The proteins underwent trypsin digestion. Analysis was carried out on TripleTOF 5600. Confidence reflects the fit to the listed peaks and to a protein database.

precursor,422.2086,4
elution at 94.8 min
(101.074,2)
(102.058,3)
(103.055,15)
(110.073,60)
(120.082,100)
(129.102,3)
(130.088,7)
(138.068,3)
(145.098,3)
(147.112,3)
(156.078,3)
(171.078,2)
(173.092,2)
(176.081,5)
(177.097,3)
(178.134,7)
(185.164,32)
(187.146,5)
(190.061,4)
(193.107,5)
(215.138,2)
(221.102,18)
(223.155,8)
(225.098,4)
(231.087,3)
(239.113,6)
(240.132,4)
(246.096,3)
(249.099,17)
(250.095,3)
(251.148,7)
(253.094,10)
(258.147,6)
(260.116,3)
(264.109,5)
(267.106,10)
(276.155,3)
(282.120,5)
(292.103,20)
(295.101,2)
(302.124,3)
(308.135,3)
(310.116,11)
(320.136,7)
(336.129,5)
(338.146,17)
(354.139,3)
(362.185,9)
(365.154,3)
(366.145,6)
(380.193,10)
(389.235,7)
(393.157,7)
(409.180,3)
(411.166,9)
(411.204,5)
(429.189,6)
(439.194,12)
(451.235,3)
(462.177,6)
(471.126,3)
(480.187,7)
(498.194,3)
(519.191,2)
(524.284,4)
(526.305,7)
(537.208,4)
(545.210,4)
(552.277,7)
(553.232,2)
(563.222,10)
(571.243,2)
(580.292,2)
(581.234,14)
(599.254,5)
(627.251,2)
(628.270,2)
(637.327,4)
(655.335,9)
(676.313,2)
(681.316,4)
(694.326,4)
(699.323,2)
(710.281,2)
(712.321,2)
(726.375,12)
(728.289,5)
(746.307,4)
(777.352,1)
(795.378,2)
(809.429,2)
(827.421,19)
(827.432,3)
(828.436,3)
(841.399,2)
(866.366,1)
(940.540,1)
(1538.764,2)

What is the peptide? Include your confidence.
{"FGDHTSTITAEHIEK": "99%"}

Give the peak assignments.
110.073 Imm-H | 120.082 Imm-F | 129.102 y1-H2O | 130.088 y1-NH3 | 147.112 y1 | 258.147 y2-H2O | 276.155 y2 | 310.116 int. GDH | 320.136 int. AEH-H2O | 336.129 int. DHT-H2O | 338.146 int. AEH | 354.139 int. DHT | 380.193 int. EHI | 389.235 y3 | 439.194 int. TAEH | 526.305 y4 | 627.251 b6-H2O | 637.327 y5-H2O | 655.335 y5 | 726.375 y6 | 728.289 b7-H2O | 746.307 b7 | 827.421 y7